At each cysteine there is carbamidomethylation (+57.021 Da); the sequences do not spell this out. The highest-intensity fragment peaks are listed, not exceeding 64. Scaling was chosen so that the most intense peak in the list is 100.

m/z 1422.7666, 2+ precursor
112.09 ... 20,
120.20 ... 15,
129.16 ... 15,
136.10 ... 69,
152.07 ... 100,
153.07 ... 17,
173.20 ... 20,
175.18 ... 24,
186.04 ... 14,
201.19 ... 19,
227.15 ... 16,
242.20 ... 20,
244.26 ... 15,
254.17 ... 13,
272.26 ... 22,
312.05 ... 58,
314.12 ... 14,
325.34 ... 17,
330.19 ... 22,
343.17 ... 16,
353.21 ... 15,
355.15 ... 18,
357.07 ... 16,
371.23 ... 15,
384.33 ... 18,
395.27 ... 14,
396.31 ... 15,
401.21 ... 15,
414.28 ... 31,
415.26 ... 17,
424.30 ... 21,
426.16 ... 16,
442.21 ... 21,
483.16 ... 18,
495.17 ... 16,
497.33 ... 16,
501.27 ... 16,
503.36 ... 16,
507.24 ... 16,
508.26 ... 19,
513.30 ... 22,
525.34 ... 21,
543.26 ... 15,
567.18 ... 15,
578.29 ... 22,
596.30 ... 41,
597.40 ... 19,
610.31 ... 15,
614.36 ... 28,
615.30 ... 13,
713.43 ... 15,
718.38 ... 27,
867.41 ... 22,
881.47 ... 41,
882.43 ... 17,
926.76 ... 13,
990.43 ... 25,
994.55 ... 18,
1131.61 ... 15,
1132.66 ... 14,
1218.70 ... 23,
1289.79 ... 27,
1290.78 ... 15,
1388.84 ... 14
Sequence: SISTATAVTAQIIAQVASHIYGGTTINR (90%)
Molecular formula: C123H206N36O41 | Error: +1.6 ppm | Share of listed intensity explained: 34% | Species: Escherichia coli | Neutral mass: 2843.519 Da
Assigned peaks: 175.18 is y1 +R | 503.36 is y4 +TIN | 718.38 is y7 +GGT | 881.47 is y8 +Y | 994.55 is y9 +I | 1131.61 is y10 +H | 1218.70 is y11 +S | 1289.79 is y12 +A | 1388.84 is y13 +V | 201.19 is b2 +SI | 384.33 is y3-H2O | 371.23 is b4-H2O | 442.21 is b5-H2O | 543.26 is b6-H2O | 614.36 is b7-H2O | 713.43 is b8-H2O | 173.20 is a2 | 136.10 is immonium Y | 615.30 is b7-H2O 13C | 882.43 is y8 13C | 1290.78 is y12 13C

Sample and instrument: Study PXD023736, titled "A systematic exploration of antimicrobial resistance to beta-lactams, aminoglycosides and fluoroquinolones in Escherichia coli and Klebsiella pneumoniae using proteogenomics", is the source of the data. The analysed material came from Escherichia coli. Sample conditions: material: cell pellet; medium: Mueller-Hinton II broth; time: overnight culture. The sample was digested using trypsin. The mass spectrometer used was Orbitrap Fusion Lumos, with HCD as the fragmentation method. Fragment tolerance: 0.5 m/z.